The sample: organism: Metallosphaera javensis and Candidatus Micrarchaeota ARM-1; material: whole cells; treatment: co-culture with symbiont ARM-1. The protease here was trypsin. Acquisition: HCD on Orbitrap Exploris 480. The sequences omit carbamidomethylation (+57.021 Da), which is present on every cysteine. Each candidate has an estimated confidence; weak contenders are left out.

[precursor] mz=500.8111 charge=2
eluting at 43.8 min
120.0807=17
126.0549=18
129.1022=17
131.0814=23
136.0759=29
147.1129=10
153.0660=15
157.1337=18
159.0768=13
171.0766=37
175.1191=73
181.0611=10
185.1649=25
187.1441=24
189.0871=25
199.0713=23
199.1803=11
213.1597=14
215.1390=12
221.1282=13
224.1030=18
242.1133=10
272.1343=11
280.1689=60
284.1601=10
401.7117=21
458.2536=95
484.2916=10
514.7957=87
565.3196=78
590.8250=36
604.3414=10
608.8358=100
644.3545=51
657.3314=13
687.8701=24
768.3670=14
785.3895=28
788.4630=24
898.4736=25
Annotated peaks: 175.1191: y1, 604.3414: y6, 788.4630: y8, 213.1597: b2, 185.1649: a2
Proposed peptides:
#1 LVALTLAGSR, 90%
Mods: none
Formula: C44H81N13O13
Matched intensity: 13%
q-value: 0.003
Order not fixed by the main ion series: L1-V2, A3-L4, T5-S9